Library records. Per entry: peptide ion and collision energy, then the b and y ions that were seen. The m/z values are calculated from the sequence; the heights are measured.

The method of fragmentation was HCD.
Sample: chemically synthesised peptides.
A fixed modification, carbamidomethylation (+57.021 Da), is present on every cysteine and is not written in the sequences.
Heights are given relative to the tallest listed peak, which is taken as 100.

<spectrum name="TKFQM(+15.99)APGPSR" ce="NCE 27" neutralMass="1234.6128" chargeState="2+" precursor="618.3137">
<mzs>175.119 230.150 359.204 377.218 416.225 430.208 503.742 505.277 513.278 567.790 584.315 652.312 723.349 731.350 820.402 859.409 877.424 1006.477 1061.508</mzs>
<intensities>6 72 13 25 7 3 21 7 79 27 37 7 21 30 2 40 2 100 2</intensities>
<annotation>"y1" "b2" "y3" "b3" "y4" "y8^2" "y9^2" "b4" "y5" "y10^2" "y6" "b5" "b6" "y7" "b7" "y8" "b8" "y9" "b10"</annotation>
</spectrum>

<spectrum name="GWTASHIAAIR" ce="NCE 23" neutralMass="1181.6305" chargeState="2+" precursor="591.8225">
<mzs>175.119 244.108 288.203 340.714 345.156 359.240 384.230 416.193 419.748 430.277 470.272 503.225 543.361 563.312 640.284 680.420 753.368 767.452 824.405 838.489 895.442 939.537 1008.526</mzs>
<intensities>20 40 6 7 22 13 8 6 25 37 100 9 28 10 14 40 20 49 8 33 6 37 11</intensities>
<annotation>"y1" "b2" "y2" "y6^2" "b3" "y3" "y7^2" "b4" "y8^2" "y4" "y9^2" "b5" "y5" "y10^2" "b6" "y6" "b7" "y7" "b8" "y8" "b9" "y9" "b10"</annotation>
</spectrum>

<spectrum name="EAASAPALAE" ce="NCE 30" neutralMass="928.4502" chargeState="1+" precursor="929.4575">
<mzs>219.098 272.124 332.182 359.156 430.193 500.271 571.309 598.283 711.367</mzs>
<intensities>5 6 11 10 9 100 5 6 5</intensities>
<annotation>"y2" "b3" "y3" "b4" "b5" "y5" "y6" "b7" "b8"</annotation>
</spectrum>

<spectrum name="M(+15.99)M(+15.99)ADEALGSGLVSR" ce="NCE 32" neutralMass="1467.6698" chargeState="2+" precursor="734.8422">
<mzs>175.119 262.151 295.078 361.219 366.115 474.303 481.142 531.325 610.185 618.357 675.378 681.222 788.462 794.306 859.500 988.542 1103.569 1174.606 1321.642</mzs>
<intensities>7 16 49 10 12 3 17 14 10 17 100 9 57 3 49 34 47 62 2</intensities>
<annotation>"y1" "y2" "b2" "y3" "b3" "y4" "b4" "y5" "b5" "y6" "y7" "b6" "y8" "b7" "y9" "y10" "y11" "y12" "y13"</annotation>
</spectrum>

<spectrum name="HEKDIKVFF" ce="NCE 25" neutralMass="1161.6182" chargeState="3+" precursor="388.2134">
<mzs>166.086 255.619 267.109 312.161 313.155 327.205 376.208 395.204 425.743 499.277 510.231 513.287 540.318 623.315 653.402 751.410 768.429 850.478</mzs>
<intensities>95 19 17 3 13 1 24 4 47 100 11 2 15 8 6 7 1 3</intensities>
<annotation>"y1" "b4^2" "b2" "b5^2" "y2" "y5^2" "b6^2" "b3" "b7^2" "b8^2" "b4" "y8^2" "y4" "b5" "y5" "b6" "y6" "b7"</annotation>
</spectrum>

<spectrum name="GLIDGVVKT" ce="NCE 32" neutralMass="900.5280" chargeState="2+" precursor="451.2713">
<mzs>120.066 171.113 248.160 284.197 347.229 366.219 399.224 446.297 503.319 555.314 618.346 731.430</mzs>
<intensities>14 48 76 6 35 3 3 3 55 5 100 72</intensities>
<annotation>"y1" "b2" "y2" "b3" "y3" "y7^2" "b4" "y4" "y5" "b6" "y6" "y7"</annotation>
</spectrum>

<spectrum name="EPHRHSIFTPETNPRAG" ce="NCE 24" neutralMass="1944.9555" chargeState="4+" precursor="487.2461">
<mzs>200.619 227.103 257.640 303.178 308.164 372.685 400.230 421.212 429.222 444.555 471.736 478.237 502.757 514.273 545.270 553.281 601.812 615.321 657.322 666.328 716.852 744.363 773.873 841.416 1004.506 1105.554</mzs>
<intensities>13 8 3 2 6 1 100 6 3 1 2 30 9 28 6 69 3 28 17 35 8 3 1 1 1 2</intensities>
<annotation>"y4^2" "b2" "y5^2" "y3" "y6^2" "y7^2" "y4" "y8^2" "b7^2" "b11^3" "y9^2" "b12^3" "b8^2" "y5" "y10^2" "b9^2" "y11^2" "y6" "b5" "b11^2" "b12^2" "y7" "b13^2" "y8" "b8" "b9"</annotation>
</spectrum>

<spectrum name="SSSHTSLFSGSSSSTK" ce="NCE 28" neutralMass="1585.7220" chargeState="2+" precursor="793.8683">
<mzs>147.113 248.160 335.193 399.162 422.225 500.210 509.257 587.242 653.310 663.320 700.326 706.836 740.342 847.394 887.411 1000.495 1087.527 1188.574</mzs>
<intensities>21 14 22 47 13 40 16 20 41 42 20 28 71 34 77 33 100 88</intensities>
<annotation>"y1" "y2" "y3" "b4" "y4" "b5" "y5" "b6" "y7" "y13^2" "b7" "y14^2" "y8" "b8" "y9" "y10" "y11" "y12"</annotation>
</spectrum>

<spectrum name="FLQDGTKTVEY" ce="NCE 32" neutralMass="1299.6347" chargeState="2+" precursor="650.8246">
<mzs>182.081 261.160 311.124 389.218 410.192 446.232 504.245 511.240 520.748 561.267 639.335 662.314 740.383 790.409 797.404 891.457 912.431 990.525 1040.490 1119.568 1153.573</mzs>
<intensities>100 57 13 14 3 2 9 2 3 2 20 7 8 7 33 26 47 16 23 12 5</intensities>
<annotation>"y1" "b2" "y2" "b3" "y3" "b8^2" "b4" "y4" "y9^2" "b5" "y5" "b6" "y6" "b7" "y7" "b8" "y8" "b9" "y9" "b10" "y10"</annotation>
</spectrum>